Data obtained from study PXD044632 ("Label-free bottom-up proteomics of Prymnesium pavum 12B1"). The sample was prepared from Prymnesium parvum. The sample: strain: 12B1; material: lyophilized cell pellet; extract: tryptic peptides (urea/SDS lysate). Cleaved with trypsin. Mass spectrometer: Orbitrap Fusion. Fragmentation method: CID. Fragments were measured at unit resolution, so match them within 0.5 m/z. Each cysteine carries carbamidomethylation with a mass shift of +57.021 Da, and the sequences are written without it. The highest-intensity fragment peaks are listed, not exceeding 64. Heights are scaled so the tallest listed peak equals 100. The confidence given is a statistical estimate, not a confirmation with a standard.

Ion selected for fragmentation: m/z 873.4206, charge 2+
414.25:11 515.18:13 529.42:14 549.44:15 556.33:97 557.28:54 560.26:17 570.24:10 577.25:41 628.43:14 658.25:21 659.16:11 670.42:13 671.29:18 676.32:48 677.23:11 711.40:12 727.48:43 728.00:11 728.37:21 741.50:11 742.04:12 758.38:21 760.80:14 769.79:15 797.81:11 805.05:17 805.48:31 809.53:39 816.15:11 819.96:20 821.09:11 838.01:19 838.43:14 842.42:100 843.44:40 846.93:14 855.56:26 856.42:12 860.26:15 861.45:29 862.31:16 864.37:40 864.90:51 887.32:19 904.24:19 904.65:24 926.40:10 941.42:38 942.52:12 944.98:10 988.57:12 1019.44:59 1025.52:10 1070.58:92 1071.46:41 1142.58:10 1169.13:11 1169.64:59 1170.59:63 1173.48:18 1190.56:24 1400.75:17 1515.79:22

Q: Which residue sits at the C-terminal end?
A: Arginine, i.e. R.

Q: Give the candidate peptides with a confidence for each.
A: {"YGDQIVEVDGNPLNGR": "99%"}

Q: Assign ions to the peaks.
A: y5 = 556.33, y6 +N = 670.42, y7 +G = 727.48, y8 +D = 842.42, y9 +V = 941.42, y10 +E = 1070.58, y11 +V = 1169.64, b5 = 577.25, b6 +V = 676.32, b7 +E = 805.48, b9 +VD = 1019.44, b11 +GN = 1190.56, b13 +PL = 1400.75, b5-NH3 = 560.26, b6-H2O = 658.25, b11-NH3 = 1173.48, precursor-H2O++ = 864.90, b6-H2O isotope = 659.16, b6 isotope = 677.23, y8 isotope = 843.44, y9 isotope = 942.52, y10 isotope = 1071.46